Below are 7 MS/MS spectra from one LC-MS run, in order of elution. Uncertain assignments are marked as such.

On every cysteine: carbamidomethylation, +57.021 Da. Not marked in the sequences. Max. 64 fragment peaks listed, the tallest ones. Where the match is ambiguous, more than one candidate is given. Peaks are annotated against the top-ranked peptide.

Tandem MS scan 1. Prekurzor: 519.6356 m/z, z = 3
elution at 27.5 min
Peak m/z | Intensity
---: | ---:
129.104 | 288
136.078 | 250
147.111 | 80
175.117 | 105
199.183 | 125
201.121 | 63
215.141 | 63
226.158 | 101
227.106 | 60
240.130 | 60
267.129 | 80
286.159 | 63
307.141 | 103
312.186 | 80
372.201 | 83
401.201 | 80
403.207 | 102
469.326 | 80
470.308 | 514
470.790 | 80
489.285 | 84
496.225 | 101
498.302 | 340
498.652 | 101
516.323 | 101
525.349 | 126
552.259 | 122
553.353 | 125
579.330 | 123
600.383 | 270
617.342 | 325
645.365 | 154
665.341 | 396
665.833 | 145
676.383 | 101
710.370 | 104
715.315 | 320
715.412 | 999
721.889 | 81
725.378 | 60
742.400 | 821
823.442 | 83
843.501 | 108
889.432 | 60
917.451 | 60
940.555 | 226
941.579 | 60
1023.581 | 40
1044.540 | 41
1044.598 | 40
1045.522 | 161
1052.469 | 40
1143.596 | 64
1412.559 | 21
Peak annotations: 175.117 y1, 470.308 b4, 470.790 y8++, 498.302 prec-CH4SO+++, 600.383 y5, 617.342 b5, 715.412 y6, 843.501 y7, 940.555 y8
Peptide call: RVTIM[Oxidation]PKDIQLAR, fair, 75% / RVTLM[Oxidation]PKDIQLAR, speculative, 25%

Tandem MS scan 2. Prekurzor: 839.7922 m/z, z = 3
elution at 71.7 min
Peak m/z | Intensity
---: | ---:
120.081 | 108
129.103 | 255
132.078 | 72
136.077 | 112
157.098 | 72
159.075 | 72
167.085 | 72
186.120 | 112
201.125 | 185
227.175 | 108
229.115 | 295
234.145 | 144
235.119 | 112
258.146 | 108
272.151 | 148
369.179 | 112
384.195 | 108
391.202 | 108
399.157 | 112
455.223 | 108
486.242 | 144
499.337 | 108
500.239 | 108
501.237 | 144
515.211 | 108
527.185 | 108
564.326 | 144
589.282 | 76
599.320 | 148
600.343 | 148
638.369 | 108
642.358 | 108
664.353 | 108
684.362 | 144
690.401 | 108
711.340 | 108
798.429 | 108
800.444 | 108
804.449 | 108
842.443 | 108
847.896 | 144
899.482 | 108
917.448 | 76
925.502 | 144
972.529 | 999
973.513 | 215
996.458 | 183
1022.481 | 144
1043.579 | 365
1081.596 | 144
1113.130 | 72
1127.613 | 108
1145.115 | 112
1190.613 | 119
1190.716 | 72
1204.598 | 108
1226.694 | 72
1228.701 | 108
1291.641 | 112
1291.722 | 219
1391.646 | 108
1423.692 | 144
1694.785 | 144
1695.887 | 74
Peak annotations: 120.081 imm. F, 129.103 y1-H2O, 201.125 a2, 229.115 b2, 258.146 internal TGV, 369.179 b4-H2O, 690.401 y6, 804.449 y7, 972.529 y9, 1043.579 y10, 1113.130 y22-CH4SO++, 1127.613 b11, 1145.115 y22++, 1226.694 b12, 1695.887 b17-H2O
Peptide call: VETGVLKPGM[Oxidation]VVTFAPANLTTEVK, good, 90%
Mods: oxidation on M10
Intensity explained: 34%
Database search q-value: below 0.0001

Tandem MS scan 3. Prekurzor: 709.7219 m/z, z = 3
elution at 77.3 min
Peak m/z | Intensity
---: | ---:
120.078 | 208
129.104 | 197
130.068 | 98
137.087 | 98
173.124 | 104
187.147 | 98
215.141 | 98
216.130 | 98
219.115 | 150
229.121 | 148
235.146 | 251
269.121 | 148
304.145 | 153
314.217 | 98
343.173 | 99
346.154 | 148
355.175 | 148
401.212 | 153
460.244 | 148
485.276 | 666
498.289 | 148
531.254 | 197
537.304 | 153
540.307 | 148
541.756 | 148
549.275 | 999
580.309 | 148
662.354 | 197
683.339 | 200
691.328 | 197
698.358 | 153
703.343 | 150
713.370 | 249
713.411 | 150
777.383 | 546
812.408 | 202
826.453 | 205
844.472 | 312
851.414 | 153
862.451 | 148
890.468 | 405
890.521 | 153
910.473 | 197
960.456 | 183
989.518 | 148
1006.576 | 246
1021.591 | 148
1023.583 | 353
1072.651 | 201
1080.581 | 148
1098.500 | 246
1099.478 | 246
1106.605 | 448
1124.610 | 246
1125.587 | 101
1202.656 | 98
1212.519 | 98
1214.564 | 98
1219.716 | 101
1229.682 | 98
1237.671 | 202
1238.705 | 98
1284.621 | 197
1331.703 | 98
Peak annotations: 235.146 a2, 531.254 y5-H2O, 549.275 y5, 662.354 y6, 683.339 b6, 777.383 y7, 890.468 y8, 910.473 b8, 1106.605 b10-H2O, 1124.610 b10, 1237.671 b11, 1331.703 y12
Peptide call: VYSPHVLNLTLIDLPGM[Oxidation]TK, good, 90%
Mods: oxidation on M17
Intensity explained: 31%
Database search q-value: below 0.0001

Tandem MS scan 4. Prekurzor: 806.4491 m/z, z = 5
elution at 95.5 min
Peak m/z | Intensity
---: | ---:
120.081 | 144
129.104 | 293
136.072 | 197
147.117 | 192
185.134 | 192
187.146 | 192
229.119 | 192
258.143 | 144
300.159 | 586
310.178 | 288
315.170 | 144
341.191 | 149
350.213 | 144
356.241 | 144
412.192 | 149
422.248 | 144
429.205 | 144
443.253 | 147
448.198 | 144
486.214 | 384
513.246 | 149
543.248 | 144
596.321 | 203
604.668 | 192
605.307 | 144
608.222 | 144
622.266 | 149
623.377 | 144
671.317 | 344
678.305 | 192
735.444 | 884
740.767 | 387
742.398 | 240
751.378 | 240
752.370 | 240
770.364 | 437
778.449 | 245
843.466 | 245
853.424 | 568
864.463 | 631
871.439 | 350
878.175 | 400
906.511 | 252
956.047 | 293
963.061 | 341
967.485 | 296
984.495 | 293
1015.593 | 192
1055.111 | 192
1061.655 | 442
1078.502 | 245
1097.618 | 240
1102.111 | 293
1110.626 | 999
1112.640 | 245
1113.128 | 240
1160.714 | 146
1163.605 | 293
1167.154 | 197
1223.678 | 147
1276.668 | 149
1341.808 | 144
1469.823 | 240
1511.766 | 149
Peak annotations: 129.104 y1-H2O, 229.119 internal LD, 258.143 b2, 300.159 internal LDA, 310.178 y2, 315.170 b3, 341.191 internal PSR, 429.205 b4, 443.253 internal TLLD, 671.317 b7, 735.444 y12++, 740.767 y19+++, 752.370 b8-H2O, 778.449 y20+++, 853.424 b9-H2O, 871.439 b9, 878.175 y23+++, 967.485 b10-NH3, 984.495 b10, 1015.593 y27+++, 1102.111 y19-NH3++, 1110.626 y19++, 1163.605 b23-NH3++, 1167.154 y20++, 1341.808 y11, 1511.766 b15
Peptide call: KEGNANGVTLLDALDAILPPSRPTDKPLRLPLQDVYK, good, 90%
Mods: none
Intensity explained: 50%
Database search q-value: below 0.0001

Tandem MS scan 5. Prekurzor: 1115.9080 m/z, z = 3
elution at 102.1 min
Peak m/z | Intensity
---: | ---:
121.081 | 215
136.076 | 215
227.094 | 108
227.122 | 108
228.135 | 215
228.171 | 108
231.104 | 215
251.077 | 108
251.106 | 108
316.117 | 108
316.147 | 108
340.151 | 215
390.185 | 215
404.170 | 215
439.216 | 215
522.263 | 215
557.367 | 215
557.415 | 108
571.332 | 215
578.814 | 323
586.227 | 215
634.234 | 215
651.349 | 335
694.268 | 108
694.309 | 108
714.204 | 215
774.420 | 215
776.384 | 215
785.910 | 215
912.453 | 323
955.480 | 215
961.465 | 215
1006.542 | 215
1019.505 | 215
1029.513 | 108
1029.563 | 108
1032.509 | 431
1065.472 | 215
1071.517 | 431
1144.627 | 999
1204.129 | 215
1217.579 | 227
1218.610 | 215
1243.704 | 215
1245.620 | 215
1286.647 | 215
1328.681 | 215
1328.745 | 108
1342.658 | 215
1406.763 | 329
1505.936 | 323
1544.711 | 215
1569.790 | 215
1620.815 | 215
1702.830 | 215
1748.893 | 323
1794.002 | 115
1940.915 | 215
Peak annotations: 136.076 imm. Y, 557.367 y5, 651.349 b5, 912.453 b16-NH3++, 961.465 b17-H2O++, 1071.517 b9, 1144.627 y10, 1243.704 y11, 1406.763 y12, 1620.815 y28-H2O++, 1748.893 y15
Peptide call: SFFLRPGEHLENGIQDVYVLSEEEGLVLR, good, 90%
Mods: none
Intensity explained: 30%
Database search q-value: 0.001

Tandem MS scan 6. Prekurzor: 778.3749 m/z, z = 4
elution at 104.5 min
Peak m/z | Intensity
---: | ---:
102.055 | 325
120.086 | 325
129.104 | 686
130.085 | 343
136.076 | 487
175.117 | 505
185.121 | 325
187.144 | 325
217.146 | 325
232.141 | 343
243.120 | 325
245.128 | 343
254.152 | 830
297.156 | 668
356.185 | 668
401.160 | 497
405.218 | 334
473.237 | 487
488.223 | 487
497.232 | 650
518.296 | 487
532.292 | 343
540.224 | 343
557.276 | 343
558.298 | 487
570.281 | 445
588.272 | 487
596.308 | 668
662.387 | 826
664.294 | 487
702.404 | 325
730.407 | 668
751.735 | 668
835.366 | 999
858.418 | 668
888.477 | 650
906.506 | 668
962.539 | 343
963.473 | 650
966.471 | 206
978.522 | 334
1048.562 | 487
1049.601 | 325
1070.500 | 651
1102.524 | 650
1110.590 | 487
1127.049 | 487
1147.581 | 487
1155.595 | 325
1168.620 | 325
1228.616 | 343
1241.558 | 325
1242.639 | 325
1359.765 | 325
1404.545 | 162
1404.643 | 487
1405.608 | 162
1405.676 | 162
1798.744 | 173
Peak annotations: 136.076 imm. Y, 175.117 y1, 232.141 y2, 254.152 b3-H2O, 473.237 y8-H2O++, 557.276 y5, 570.281 internal YMFK, 596.308 b6-H2O, 835.366 y7, 963.473 y8, 1070.500 y17++, 1127.049 y18++, 1241.558 y10, 1404.643 y11
Peptide call: VTAINDPFIDVQYMVYMFKYDSTHGR, good, 90%
Mods: none
Intensity explained: 28%
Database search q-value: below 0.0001

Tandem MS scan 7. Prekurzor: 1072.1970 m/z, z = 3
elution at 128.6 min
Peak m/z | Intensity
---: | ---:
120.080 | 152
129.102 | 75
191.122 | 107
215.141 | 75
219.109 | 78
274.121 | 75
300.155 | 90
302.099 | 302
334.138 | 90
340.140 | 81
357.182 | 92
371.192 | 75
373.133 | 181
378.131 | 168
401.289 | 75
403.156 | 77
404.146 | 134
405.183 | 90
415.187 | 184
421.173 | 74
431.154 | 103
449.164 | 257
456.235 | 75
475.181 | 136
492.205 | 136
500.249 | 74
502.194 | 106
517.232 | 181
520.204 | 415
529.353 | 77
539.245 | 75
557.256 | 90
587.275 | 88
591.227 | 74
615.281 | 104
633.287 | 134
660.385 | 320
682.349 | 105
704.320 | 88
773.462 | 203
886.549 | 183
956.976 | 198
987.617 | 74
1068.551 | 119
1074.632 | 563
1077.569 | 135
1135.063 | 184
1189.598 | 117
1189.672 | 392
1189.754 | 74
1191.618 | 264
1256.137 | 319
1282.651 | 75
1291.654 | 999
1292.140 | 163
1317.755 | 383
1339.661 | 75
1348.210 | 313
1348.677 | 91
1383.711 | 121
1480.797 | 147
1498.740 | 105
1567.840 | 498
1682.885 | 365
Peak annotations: 120.080 imm. F, 191.122 a2, 215.141 internal LT, 219.109 b2, 300.155 internal DAI, 302.099 internal DDA, 334.138 b3, 371.192 internal DAIA, 378.131 internal FDD, 401.289 y3, 421.173 a4, 431.154 b4-H2O, 449.164 b4, 492.205 a5, 502.194 b5-H2O, 520.204 b5, 529.353 y4, 615.281 b6-H2O, 633.287 b6, 660.385 y5, 704.320 b7, 773.462 y6, 886.549 y7, 956.976 y16++, 987.617 y8, 1068.551 y18-H2O++, 1074.632 y9, 1077.569 y18++, 1135.063 y19++, 1189.672 y10, 1191.618 y20++, 1256.137 y21++, 1282.651 y22-H2O++, 1291.654 y22++, 1317.755 y11, 1339.661 y23-NH3++, 1348.210 y23++, 1383.711 y24++, 1480.797 y12, 1498.740 y26++, 1567.840 y13, 1682.885 y14
Peptide call: AFDDAIAELDQLTEDSYKDSTLIMQLLR, firm, 99%
Mods: none
Intensity explained: 79%
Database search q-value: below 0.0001

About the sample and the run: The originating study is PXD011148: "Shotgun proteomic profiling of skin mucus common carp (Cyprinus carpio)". The sample comes from Cyprinus carpio. Recorded for this sample: material: skin mucus; treatment: Ichthyophthirius multifiliis exposure by cohabitation; time: 1 day post-exposure; group: exposed 1 day. Digestion protease: trypsin. The instrument used was TripleTOF 5600.